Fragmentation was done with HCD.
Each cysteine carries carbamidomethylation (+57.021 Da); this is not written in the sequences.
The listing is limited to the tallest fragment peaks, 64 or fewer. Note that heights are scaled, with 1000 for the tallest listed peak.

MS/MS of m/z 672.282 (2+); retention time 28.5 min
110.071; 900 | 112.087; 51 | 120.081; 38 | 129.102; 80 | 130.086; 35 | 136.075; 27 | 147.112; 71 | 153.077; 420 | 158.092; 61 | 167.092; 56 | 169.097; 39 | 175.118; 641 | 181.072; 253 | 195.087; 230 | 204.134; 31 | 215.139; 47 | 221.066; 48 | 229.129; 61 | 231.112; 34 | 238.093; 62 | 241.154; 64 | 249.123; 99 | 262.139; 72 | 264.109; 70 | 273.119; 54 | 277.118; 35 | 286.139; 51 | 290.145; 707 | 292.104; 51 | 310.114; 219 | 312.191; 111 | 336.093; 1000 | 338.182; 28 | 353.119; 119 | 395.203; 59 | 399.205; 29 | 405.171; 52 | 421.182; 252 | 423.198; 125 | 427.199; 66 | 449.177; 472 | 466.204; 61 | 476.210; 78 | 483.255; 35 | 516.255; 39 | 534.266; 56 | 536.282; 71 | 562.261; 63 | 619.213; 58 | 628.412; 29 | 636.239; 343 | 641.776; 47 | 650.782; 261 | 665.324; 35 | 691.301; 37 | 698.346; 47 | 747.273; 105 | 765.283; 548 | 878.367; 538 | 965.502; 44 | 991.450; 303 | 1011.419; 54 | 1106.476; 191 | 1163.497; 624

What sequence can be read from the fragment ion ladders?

With m/z 672.282 and charge 2+, the precursor has a neutral mass of 1342.549 Da.

The y ions, taken from the C-terminus, build up from water plus a proton (19.018):
y1 175.118: +156.100 = R
y2 290.145: +115.027 = D
y3 405.171: +115.026 = D
y4 476.210: +71.039 = A
y5 636.239: +160.029 = C(+57.02)
y6 765.283: +129.044 = E
y7 878.367: +113.084 = L/I
y8 991.450: +113.083 = L/I
y9 1106.476: +115.026 = D
y10 1163.497: +57.021 = G
Whole peptide (MH+) minus the last y ion: 180.06 = H with the terminal +43.01

b series, read from the N-terminus, starting from a proton (1.007):
b1 181.072: +180.065 = H with the terminal +43.01
b2 238.093: +57.021 = G
b3 353.119: +115.026 = D
b4 466.204: +113.085 = L/I

The matched peptide reads (+43.01)-HGDLLECADDR and has a calculated mass of 1342.557 Da. Caveat: nothing in these steps tells L from I.

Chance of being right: 0.99
Fragment matches:
immonium H	110.07
y2	290.15
y1	175.12
y10	1163.50
y6	765.28
y7	878.37
a1	153.08
y5	636.24
y8	991.45
b1	181.07
y5-NH3(2+)	310.11
y9	1106.48
b3	353.12
y6-H2O	747.27
y4	476.21
b2	238.09
y1-NH3	158.09
b4	466.20
y5-NH3	619.21
y2-NH3	273.12
y3	405.17
immonium R-NH3	112.09
internal GDL	286.14